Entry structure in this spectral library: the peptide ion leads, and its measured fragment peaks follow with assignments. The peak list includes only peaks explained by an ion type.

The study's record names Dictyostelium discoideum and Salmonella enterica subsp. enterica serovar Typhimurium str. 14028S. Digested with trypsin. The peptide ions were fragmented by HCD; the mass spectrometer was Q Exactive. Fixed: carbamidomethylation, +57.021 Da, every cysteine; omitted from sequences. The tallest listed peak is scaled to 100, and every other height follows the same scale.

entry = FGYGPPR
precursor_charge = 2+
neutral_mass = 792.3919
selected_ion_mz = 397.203
m/z abundance Ion
120.081 100 imm F
127.086 6 int. GP-CO
136.075 60 imm Y
155.081 3 int. GP
175.118 10 y1
177.102 14 a2
193.096 6 int. GY-CO
205.097 13 b2
221.092 4 int. GY
255.146 1 y2-NH3
272.171 4 y2
295.157 3 y5^2
352.197 4 y3-NH3
369.224 16 y3
409.217 4 y4-NH3
426.245 48 y4
589.307 26 y5
646.329 47 y6
Assignment confidence: 99%

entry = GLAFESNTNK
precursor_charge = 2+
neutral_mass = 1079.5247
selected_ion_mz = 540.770
m/z abundance Ion
102.055 1 imm E
120.081 26 imm F
129.102 15 y1-H2O
130.086 3 y1-NH3
143.117 100 a2
147.112 6 y1
171.112 71 b2
185.128 2 int. LA
191.117 27 int. AF-CO
202.081 4 int. SN
216.097 3 int. NT
219.112 12 int. AF
242.149 30 b3
244.128 3 y2-NH3
249.122 6 int. FE-CO
261.155 10 y2
277.117 6 int. FE
303.130 2 int. SNT
344.194 4 y3-H2O
348.154 2 int. AFE
362.201 7 y3
411.191 2 y7-H2O^2
420.195 4 y7^2
476.246 6 y4
531.763 3 precursor-H2O^2
545.265 2 y5-H2O
546.253 3 y5-NH3
563.277 34 y5
674.309 8 y6-H2O
675.297 4 y6-NH3
692.319 43 y6
821.374 3 y7-H2O
822.362 3 y7-NH3
839.386 36 y7
892.409 2 y8-H2O
910.423 37 y8
Assignment confidence: 99%

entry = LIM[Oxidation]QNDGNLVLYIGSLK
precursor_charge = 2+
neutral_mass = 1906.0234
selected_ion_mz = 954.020
m/z abundance Ion
129.102 9 y1-H2O
136.075 36 imm Y
147.112 15 y1
199.180 56 a2
227.174 40 b2
260.196 12 y2
276.099 14 int. M[Oxidation]Q
374.208 40 b3
404.250 99 y4
517.331 60 y5
680.400 77 y6
793.477 100 y7
892.541 46 y8
1005.629 20 y9
1176.678 34 y11
1405.753 34 y13
Assignment confidence: 99%

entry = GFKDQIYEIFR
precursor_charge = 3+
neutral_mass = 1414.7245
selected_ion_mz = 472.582
m/z abundance Ion
120.081 58 imm F
136.075 100 imm Y
158.092 8 y1-NH3
175.119 39 y1
177.102 19 a2
244.091 7 int. DQ
244.129 5 int. KD
261.158 5 int. IF
305.159 18 y2-NH3
322.186 16 y2
435.270 39 y3
448.219 8 b4
546.302 11 y4-H2O
564.312 63 y4
576.276 22 b5
661.364 5 a6
671.343 5 b6-H2O
689.360 16 b6
727.376 54 y5
Assignment confidence: 99%

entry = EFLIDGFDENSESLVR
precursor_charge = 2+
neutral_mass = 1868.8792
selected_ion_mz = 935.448
m/z abundance Ion
120.080 19 imm F
175.119 16 y1
249.123 39 a2
277.117 100 b2
390.200 50 b3
474.303 14 y4
933.463 17 y8
1048.488 22 y9
1252.563 41 y11
1367.608 81 y12
Assignment confidence: 99%